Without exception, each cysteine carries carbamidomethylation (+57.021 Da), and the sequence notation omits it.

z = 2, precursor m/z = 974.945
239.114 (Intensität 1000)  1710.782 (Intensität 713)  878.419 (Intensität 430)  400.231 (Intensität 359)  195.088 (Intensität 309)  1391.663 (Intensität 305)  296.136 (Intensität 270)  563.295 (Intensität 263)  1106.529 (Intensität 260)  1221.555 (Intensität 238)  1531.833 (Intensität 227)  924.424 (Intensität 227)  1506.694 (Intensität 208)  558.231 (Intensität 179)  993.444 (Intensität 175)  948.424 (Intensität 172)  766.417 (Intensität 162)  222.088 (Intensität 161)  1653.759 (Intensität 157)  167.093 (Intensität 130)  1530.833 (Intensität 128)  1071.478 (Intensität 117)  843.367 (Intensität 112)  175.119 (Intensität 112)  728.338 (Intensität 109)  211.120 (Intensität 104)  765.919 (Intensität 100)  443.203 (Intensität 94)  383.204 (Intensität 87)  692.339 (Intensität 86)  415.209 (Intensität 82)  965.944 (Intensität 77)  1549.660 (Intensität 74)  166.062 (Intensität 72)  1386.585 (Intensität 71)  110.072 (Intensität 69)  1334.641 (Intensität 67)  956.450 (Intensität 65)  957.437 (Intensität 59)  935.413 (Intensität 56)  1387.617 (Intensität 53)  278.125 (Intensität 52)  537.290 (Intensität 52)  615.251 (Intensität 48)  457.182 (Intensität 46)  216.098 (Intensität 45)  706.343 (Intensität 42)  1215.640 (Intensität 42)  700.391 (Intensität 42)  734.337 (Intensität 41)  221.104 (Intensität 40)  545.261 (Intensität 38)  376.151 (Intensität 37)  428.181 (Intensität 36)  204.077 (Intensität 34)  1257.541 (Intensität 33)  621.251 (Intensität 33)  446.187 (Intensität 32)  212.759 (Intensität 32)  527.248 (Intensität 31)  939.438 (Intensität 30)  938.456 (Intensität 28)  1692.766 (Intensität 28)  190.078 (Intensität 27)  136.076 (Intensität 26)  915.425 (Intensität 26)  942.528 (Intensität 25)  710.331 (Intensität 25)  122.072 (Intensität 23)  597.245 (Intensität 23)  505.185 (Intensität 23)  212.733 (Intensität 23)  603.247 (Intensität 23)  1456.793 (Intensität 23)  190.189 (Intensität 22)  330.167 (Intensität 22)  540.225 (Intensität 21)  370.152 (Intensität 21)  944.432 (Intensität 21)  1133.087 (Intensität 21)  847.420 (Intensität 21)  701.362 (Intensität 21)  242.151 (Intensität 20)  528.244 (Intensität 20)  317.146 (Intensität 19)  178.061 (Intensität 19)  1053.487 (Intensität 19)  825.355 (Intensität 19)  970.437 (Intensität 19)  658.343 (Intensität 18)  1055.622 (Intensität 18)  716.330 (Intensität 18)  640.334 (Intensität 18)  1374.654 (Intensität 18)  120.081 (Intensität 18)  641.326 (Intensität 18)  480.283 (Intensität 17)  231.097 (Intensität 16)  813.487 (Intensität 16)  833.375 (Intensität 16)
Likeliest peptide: THGFDGLDLDWEYPGAR [almost certain]
Monoisotopic mass: 1947.8751 Da; Residues the ladder does not order: P14-A16
Peak assignments:
mz,ion
175.12,y1+
400.23,y4+
563.30,y5+
692.34,y6+
878.42,y7+
993.44,y8+
1106.53,y9+
1221.56,y10+
1334.64,y11+
1391.66,y12+
1506.69,y13+
1653.76,y14+
1710.78,y15+
924.42,y16++
239.11,b2+
296.14,b3+
443.20,b4+
558.23,b5+
615.25,b6+
728.34,b7+
843.37,b8+
956.45,b9+
1071.48,b10+
1549.66,b13+
383.20,y4-NH3+
1692.77,y15-H2O+
915.43,y16-H2O++
221.10,b2-H2O+
278.13,b3-H2O+
540.23,b5-H2O+
597.25,b6-H2O+
710.33,b7-H2O+
825.36,b8-H2O+
211.12,a2+
415.21,a4+
965.94,p-H2O++
167.09,int(HG-CO)
195.09,int(HG)
457.18,int(HGFD)
110.07,imm H
120.08,imm F
136.08,imm Y

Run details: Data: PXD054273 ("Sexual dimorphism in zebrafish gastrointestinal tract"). The sample was obtained from Danio rerio. Experimental condition: material: gastrointestinal tract. Digestion of the proteins employed trypsin. Setup: Q Exactive HF, HCD.